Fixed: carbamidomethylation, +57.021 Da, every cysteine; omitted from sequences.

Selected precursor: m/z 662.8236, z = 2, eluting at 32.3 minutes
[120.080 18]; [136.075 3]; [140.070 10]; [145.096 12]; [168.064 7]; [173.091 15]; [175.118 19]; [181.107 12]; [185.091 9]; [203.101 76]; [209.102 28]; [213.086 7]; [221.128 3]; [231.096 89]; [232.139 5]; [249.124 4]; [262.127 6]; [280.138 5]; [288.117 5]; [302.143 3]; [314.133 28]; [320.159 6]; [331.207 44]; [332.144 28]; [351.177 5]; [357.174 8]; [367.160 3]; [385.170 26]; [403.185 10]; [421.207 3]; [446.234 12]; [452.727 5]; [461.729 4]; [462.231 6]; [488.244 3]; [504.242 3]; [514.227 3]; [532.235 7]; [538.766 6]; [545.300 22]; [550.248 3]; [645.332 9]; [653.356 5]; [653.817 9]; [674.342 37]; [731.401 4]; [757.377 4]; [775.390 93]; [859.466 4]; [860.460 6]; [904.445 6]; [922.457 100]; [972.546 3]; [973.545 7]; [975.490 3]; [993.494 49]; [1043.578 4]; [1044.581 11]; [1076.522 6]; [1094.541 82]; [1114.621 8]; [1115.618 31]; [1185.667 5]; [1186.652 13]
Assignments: 175.12 y1 +R | 331.21 y3 +GV | 446.23 y4 +D | 545.30 y5 +V | 674.34 y6 +E | 775.39 y7 +T | 922.46 y8 +F | 461.73 y8^2+ | 993.49 y9 +A | 1094.54 y10 +T | 231.10 b2 +TE | 332.14 b3 +T | 550.25 b5 +AF | 757.38 y7-H2O | 904.45 y8-H2O | 452.73 y8-H2O^2+ | 975.49 y9-H2O | 488.24 y9-H2O^2+ | 1076.52 y10-H2O | 538.77 y10-H2O^2+ | 213.09 b2-H2O | 314.13 b3-H2O | 385.17 b4-H2O | 532.24 b5-H2O | 203.10 a2 | 653.82 precursor-H2O^2+ | 145.10 TA-CO internal | 173.09 TA internal | 221.13 FT-CO internal | 249.12 FT internal | 320.16 TAF internal | 421.21 TAFT internal | 120.08 imm F
Likeliest peptide: TETAFTEVDGVR
Conf.: 0.99
PTMs: none; Chemical formula: C56H89N15O22; Calculated mass: 1323.6307 Da; Share of listed intensity explained: 78%; Backbone bonds with an ion: 9 of 11; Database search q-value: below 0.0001; Source protein: Eukaryotic translation initiation factor 3 subunit G (eif-3.G, Q19706); Taxon: Caenorhabditis elegans; Measured neutral mass: 1323.633 Da

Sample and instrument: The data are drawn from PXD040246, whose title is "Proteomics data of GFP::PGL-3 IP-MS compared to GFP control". In terms of species, the sample is from Caenorhabditis elegans. Conditions of this sample: material: embryos; treatment: heat stress (26 °C); extract: GFP-Trap immunoprecipitation. Proteolytic enzyme: trypsin. Instrument: Orbitrap Exploris 480; fragmentation: HCD.